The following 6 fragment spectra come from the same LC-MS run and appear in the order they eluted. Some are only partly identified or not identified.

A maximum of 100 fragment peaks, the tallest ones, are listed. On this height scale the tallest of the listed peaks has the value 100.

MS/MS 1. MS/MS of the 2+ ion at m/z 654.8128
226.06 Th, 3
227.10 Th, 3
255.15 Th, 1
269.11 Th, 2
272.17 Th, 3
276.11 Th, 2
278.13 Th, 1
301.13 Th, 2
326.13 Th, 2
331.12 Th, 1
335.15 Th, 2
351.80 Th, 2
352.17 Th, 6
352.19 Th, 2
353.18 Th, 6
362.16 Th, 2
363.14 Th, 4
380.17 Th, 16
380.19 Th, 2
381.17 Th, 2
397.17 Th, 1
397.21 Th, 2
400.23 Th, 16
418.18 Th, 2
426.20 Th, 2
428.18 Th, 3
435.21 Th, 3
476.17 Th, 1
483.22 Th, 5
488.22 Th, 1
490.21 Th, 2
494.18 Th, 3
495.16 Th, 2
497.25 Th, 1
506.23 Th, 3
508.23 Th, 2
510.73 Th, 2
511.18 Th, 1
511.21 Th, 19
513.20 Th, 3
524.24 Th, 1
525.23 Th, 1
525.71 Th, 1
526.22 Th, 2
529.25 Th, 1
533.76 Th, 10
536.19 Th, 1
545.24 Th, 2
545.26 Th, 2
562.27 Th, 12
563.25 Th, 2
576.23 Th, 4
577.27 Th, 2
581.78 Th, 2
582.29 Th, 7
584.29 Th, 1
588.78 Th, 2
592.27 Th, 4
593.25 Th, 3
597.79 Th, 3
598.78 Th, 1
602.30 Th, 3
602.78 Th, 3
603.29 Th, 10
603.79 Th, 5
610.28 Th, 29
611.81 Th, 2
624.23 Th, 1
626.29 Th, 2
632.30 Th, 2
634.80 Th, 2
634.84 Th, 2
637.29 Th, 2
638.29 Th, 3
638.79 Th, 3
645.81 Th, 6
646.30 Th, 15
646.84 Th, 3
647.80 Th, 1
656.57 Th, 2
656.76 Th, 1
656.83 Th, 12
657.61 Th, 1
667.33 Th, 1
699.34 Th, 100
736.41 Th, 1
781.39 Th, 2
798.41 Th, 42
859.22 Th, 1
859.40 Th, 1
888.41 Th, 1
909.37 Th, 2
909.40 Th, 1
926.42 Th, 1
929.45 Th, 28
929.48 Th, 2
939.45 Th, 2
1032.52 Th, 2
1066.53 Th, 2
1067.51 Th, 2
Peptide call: NAGHMVP[+15.9949]ADQPR
P(correct): 0.55
Neutral mass: 1307.611 Da
Peaks accounted for: y2-NH3 (255.15), y2 (272.17), a4 (352.17), b7^2+ (362.16), b4-NH3 (363.14), b4 (380.17), y3 (400.23), int P[+15.9949]ADQ (428.18), a5 (483.22), b5-NH3 (494.18), y4-H2O (497.25), b5 (511.21), y9^2+ (533.76), y10^2+ (562.27), a6 (582.29), y11-H2O^2+ (588.78), b6-H2O (592.27), b6-NH3 (593.25), y11^2+ (597.79), b6 (610.28), precursor-H2O^2+ (645.81), precursor-NH3^2+ (646.30), y6 (699.34), y7-NH3 (781.39), y7 (798.41), b9 (909.40), y8 (929.45), y9 (1066.53)

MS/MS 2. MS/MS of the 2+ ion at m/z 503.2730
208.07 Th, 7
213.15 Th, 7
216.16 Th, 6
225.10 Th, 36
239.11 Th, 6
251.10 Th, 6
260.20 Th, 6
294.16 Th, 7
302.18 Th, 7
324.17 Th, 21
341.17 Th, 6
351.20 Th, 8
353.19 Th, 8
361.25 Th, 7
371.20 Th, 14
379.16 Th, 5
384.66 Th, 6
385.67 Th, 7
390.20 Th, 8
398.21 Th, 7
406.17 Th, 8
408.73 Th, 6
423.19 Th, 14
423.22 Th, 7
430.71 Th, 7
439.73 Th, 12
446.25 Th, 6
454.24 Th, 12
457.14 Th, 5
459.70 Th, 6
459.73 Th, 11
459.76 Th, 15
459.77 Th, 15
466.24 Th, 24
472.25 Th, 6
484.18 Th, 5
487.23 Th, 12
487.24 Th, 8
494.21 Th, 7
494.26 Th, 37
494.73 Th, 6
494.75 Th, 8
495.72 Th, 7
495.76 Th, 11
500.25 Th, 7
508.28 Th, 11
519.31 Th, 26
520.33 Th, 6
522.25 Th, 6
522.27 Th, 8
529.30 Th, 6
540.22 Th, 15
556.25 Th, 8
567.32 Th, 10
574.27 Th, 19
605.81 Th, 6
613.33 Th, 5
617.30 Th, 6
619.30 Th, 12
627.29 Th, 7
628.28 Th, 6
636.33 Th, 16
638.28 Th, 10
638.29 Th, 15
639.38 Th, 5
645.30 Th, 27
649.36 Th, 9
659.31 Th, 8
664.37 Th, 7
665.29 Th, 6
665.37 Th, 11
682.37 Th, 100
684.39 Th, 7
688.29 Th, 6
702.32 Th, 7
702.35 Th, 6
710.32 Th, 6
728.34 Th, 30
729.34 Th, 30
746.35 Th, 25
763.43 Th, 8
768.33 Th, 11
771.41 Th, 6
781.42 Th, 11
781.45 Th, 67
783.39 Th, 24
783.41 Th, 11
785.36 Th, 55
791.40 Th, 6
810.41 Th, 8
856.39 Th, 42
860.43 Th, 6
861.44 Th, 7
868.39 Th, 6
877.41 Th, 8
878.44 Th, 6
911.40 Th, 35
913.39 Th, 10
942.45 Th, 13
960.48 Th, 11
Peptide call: SHVYSATLK
P(correct): 0.99
Modifications: none
Elemental formula: C45H72N12O14
Precursor error: +2.3 ppm
Neutral mass: 1004.531 Da
Peaks accounted for: b2 (225.10), y2 (260.20), b3 (324.17), y3 (361.25), int YSAT (423.19), y8^2+ (459.76), b4 (487.23), precursor-H2O^2+ (494.26), precursor-NH3^2+ (494.75), y5 (519.31), b5-H2O (556.25), b5 (574.27), b6-H2O (627.29), b6 (645.30), y6-H2O (664.37), y6 (682.37), b7-H2O (728.34), b7 (746.35), y7-H2O (763.43), y7 (781.45)

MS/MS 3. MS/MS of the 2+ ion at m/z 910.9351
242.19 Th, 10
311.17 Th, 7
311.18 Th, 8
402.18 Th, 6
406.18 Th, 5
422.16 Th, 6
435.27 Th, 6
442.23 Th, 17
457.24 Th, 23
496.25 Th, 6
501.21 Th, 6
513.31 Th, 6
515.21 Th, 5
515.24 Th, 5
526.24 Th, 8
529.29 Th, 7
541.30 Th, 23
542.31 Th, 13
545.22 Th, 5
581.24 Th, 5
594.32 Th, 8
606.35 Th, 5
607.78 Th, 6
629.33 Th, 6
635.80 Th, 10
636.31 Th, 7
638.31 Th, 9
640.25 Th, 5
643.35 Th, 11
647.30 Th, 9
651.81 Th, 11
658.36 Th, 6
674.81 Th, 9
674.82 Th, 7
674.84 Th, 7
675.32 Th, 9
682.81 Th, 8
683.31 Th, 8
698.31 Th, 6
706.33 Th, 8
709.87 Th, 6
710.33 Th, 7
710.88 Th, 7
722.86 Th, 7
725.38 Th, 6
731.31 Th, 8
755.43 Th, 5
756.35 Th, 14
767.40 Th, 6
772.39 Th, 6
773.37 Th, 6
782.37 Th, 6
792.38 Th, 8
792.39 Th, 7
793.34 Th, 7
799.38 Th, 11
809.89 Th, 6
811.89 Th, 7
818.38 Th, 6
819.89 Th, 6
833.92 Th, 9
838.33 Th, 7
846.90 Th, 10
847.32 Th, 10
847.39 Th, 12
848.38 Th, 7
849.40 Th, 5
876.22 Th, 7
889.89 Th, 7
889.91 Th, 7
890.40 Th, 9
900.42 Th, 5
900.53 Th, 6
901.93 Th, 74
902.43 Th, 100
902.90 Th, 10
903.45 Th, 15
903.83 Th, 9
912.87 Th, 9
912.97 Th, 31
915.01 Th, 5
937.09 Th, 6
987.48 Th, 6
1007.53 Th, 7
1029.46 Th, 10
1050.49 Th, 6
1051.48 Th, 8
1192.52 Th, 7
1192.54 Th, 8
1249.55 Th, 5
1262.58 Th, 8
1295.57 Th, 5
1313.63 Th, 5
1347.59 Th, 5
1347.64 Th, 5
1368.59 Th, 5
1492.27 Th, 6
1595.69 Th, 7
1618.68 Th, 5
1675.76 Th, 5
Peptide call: KPSEVTEEEYNGFYK picked at isotope +1
P(correct): 0.45
Runners-up: KPSEVTEEEYN[+0.9840]GFYK [0.05]
Neutral mass: 1819.856 Da (M+1 peak)
Peaks accounted for (best match): b4 (442.23), y3 (457.24), y4-H2O (496.25), b9^2+ (515.24), b5 (541.30), y9-NH3^2+ (581.24), b8 (900.42), b9 (1029.46), b10 (1192.54)

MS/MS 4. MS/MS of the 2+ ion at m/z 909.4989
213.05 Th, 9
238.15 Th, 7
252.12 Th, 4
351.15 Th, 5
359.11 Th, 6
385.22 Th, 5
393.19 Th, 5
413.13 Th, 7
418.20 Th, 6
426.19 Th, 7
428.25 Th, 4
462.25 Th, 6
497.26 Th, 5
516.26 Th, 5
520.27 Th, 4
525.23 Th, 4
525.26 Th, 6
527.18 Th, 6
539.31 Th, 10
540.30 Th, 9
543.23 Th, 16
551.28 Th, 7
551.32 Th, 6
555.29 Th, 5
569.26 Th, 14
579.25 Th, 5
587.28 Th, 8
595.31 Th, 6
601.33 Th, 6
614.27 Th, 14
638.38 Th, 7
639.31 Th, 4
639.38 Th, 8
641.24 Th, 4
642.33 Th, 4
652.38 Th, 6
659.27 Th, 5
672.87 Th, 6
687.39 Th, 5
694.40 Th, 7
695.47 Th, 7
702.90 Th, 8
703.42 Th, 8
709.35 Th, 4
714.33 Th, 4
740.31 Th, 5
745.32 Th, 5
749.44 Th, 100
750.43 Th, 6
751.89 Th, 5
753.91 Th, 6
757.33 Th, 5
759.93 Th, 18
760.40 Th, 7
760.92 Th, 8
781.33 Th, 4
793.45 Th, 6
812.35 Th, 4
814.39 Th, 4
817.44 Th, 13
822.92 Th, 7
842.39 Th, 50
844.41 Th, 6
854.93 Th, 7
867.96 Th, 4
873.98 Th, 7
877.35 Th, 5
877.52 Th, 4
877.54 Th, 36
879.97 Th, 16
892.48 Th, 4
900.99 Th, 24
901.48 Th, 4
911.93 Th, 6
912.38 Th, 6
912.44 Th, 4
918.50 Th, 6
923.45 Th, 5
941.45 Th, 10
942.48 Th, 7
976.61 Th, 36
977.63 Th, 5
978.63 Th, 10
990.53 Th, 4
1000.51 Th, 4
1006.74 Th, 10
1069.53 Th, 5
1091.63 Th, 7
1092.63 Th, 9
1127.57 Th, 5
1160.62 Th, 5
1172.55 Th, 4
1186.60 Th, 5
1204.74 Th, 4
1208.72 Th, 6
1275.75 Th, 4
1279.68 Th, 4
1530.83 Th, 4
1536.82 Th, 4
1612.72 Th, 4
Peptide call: unidentified
Neutral mass: 1816.983 Da

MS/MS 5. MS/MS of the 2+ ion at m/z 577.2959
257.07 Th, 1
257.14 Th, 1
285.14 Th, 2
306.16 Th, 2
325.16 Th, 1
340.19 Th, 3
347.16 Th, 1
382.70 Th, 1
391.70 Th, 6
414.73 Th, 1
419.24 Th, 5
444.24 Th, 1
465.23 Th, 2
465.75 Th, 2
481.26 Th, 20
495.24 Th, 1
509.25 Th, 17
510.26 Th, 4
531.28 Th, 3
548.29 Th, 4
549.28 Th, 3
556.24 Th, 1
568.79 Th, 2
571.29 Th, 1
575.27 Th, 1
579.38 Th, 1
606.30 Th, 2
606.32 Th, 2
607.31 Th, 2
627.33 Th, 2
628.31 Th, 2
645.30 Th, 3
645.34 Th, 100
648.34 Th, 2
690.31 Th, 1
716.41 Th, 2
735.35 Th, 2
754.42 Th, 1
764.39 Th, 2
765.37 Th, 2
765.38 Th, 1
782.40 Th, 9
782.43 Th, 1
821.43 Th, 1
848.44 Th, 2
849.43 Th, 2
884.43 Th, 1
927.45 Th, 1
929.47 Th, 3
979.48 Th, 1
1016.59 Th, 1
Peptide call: [-18.0106]-EIFHPEIMR
P(correct): 0.70
Neutral mass: 1152.577 Da
Peaks accounted for: int FH-CO (257.14), int FH (285.14), y2 (306.16), int PEI (340.19), y6-H2O^2+ (382.70), y6^2+ (391.70), y3 (419.24), y7^2+ (465.23), a4 (481.26), b4 (509.25), y4 (548.29), precursor-NH3^2+ (568.79), b5 (606.30), y5-H2O (627.33), y5-NH3 (628.31), y5 (645.34), b6 (735.35), y6-H2O (764.39), y6-NH3 (765.37), y6 (782.40), b7 (848.44), y7 (929.47), b8 (979.48)

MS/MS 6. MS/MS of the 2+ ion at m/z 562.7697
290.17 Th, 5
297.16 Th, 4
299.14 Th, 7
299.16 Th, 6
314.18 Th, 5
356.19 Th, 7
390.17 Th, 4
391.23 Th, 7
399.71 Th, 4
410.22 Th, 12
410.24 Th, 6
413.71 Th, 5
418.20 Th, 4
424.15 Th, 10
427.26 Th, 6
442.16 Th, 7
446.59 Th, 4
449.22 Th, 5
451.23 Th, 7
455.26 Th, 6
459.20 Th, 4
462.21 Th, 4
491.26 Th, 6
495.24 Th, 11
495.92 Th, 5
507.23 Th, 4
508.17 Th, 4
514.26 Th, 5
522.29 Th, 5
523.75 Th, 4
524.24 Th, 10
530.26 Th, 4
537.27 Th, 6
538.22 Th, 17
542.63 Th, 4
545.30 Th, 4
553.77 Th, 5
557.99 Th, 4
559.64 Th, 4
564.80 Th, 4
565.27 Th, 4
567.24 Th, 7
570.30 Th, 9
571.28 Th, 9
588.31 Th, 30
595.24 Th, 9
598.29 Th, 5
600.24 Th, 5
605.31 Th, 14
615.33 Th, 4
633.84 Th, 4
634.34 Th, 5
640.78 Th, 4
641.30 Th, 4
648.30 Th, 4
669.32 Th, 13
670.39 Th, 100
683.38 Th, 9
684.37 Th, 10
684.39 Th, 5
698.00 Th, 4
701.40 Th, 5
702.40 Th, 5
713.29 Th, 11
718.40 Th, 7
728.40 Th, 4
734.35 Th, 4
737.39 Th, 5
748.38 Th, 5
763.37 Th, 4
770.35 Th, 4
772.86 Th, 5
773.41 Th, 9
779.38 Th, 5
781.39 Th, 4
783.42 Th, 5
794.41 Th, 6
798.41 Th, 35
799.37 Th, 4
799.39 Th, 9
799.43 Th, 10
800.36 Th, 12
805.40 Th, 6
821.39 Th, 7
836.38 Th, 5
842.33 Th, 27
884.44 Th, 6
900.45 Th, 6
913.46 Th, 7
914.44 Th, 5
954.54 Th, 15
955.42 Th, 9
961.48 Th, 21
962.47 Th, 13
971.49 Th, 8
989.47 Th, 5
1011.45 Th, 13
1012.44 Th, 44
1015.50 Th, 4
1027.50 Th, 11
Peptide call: YYD[-18.0106]LGLENR
P(correct): 0.90
Modifications: dehydration on D3
Elemental formula: C51H73N13O16
Precursor error: -4.4 ppm
Neutral mass: 1123.525 Da
Peaks accounted for: a2 (299.14), y7^2+ (399.71), y3 (418.20), b3 (424.15), y4-NH3 (514.26), precursor-H2O^2+ (553.77), y5-H2O (570.30), y5-NH3 (571.28), y5 (588.31), y6-H2O (683.38), y6-NH3 (684.37), y6 (701.40), y7-NH3 (781.39), y7 (798.41), b7 (836.38), y8 (961.48)

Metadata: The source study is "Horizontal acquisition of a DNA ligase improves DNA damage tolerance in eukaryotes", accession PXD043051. Taxonomy: Adineta vaga. Recorded for this sample: material: whole animal soluble protein extract. Protein cleavage by trypsin. Instrument | timsTOF Pro.